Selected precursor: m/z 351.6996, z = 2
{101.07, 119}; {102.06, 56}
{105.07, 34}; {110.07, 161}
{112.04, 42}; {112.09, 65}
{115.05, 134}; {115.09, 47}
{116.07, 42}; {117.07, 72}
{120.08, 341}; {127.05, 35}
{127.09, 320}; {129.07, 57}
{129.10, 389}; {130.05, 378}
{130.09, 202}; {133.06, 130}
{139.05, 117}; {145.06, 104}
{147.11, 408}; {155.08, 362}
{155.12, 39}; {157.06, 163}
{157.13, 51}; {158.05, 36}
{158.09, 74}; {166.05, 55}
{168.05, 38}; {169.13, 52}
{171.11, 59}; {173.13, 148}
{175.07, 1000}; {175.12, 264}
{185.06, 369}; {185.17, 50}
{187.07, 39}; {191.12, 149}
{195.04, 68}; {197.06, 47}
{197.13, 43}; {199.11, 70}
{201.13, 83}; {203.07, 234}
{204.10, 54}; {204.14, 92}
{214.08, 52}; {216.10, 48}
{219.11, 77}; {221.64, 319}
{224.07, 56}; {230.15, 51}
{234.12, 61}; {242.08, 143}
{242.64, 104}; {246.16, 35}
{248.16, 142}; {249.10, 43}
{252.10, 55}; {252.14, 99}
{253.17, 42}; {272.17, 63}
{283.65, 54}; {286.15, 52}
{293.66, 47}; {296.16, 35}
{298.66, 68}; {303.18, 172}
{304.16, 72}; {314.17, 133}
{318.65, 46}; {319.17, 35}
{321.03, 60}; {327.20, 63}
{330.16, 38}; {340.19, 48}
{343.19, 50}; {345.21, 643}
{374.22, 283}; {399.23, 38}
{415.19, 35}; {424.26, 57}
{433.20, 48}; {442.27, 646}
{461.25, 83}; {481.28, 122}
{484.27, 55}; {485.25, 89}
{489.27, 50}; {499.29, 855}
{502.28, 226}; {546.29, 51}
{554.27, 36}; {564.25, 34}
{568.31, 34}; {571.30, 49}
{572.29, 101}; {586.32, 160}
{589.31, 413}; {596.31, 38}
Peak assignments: y1 +R 175.12; y2 +A 246.16; y3 +G 303.18; y4 +A 374.22; y5 +Q 502.28; y6 +S 589.31; b2 +LS 201.13; y1-NH3 158.09; y3-NH3 286.15; y5-NH3 485.25; y6-H2O 571.30; y6-NH3 572.29; a2 173.13; precursor-NH3 2+ 343.19; imm. Q 101.07; imm. R-NH3 112.09
Possible sequences:
1. LSQAGAR - high, 99%
Mods: none | Monoisotopic mass: 701.3820 Da | Explained intensity: 17% | Precursor neutral mass: 701.385 Da

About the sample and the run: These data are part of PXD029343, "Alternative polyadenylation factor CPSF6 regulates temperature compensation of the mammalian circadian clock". Sample species: Homo sapiens. Sample conditions: strain: U-2 OS; material: cells. The digestion used trypsin. Spectra were acquired by HCD fragmentation; the instrument was Q Exactive HF.